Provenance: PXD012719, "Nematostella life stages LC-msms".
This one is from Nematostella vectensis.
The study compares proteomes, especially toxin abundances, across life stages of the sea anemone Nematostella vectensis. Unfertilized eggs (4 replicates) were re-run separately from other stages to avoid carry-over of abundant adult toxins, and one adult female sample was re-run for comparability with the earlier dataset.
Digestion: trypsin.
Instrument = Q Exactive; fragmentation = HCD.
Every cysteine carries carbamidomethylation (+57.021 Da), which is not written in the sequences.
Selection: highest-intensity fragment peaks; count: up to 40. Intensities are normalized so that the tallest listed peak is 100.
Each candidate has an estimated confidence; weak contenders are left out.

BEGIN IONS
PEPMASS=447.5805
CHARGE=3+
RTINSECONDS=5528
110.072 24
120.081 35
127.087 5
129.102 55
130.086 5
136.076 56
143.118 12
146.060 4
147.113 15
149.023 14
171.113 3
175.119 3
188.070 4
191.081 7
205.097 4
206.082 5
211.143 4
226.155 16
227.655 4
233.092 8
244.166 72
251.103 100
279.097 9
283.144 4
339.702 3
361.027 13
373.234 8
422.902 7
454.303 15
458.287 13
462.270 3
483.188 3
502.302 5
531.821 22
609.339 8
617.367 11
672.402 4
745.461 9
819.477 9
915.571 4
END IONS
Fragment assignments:
m/z 251.10: a2
m/z 244.17: y2
m/z 136.08: imm(Y)
m/z 129.10: y1-18
m/z 120.08: imm(F)
m/z 531.82: y9^2
m/z 226.16: y2-18
m/z 454.30: y4
m/z 147.11: y1
m/z 458.29: y8^2
m/z 143.12: internal-GI-28
m/z 617.37: y5
m/z 745.46: y6
m/z 279.10: b2
m/z 373.23: y6^2
m/z 130.09: y1-17
m/z 502.30: internal-IKYP
m/z 205.10: internal-FG
m/z 211.14: internal-PL
m/z 227.66: y4^2
m/z 915.57: y8
m/z 462.27: internal-GIKY
m/z 171.11: internal-GI
m/z 483.19: b4
Best candidate: DYFGIKYPLPK, near certain, 99%
Modified residues: none
Chemical formula: C67H97N13O16
Theoretical neutral mass: 1339.7176 Da
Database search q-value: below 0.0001
From protein: Aminopeptidase (NEMVEDRAFT_v1g240852, A7RUV9)
Residues: 249-259
Measured neutral mass: 1339.720 Da
Residues whose order the peaks leave open: D1-Y2, P8-L9